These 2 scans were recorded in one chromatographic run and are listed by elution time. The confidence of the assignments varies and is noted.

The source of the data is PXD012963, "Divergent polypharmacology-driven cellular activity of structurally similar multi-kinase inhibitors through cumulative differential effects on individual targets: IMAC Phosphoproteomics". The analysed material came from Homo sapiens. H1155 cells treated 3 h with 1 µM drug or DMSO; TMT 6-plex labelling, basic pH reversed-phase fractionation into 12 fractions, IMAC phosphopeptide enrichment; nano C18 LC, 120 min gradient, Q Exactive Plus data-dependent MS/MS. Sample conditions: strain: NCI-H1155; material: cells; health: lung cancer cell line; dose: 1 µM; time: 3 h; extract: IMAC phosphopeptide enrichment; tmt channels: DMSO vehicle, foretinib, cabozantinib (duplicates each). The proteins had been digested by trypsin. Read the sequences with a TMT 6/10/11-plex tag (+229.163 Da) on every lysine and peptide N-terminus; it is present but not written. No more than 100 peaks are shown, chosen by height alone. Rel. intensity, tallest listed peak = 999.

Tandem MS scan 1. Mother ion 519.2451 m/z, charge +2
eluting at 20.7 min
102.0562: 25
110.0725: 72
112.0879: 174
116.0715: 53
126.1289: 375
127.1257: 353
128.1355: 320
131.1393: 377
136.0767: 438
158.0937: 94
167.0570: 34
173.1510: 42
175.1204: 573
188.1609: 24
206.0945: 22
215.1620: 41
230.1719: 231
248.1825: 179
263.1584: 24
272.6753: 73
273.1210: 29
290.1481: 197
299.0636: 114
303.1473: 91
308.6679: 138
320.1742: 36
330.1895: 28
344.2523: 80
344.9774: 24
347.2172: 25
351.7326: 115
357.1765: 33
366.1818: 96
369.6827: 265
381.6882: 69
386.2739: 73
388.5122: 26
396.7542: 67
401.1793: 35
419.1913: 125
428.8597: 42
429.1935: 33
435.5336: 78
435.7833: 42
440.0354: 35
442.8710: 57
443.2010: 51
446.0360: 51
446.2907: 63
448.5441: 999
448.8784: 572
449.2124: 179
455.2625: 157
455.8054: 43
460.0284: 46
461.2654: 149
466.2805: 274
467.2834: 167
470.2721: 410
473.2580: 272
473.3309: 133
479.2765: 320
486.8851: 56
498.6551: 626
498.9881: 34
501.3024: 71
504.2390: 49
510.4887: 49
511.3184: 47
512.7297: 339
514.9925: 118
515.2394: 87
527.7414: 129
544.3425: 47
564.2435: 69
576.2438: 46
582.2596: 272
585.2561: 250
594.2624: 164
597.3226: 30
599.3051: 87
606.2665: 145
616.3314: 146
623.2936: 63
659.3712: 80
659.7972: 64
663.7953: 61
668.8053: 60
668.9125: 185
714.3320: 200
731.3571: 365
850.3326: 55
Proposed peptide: no reliable match

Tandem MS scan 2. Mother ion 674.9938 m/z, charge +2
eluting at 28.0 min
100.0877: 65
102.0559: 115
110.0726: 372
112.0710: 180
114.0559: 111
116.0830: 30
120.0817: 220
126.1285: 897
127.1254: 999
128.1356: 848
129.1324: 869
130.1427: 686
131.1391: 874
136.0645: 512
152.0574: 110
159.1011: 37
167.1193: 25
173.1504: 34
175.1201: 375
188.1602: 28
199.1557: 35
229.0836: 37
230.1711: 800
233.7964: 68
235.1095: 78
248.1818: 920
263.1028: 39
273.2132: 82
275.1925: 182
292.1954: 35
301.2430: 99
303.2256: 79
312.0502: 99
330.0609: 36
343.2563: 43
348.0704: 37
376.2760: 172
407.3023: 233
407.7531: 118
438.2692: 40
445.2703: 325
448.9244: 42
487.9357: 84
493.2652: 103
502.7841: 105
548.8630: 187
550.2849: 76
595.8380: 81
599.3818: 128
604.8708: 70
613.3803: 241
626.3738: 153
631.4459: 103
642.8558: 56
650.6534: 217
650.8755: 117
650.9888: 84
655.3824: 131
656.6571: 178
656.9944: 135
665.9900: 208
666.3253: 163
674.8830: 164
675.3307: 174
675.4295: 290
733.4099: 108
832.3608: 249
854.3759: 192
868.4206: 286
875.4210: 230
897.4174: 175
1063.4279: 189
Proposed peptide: unassigned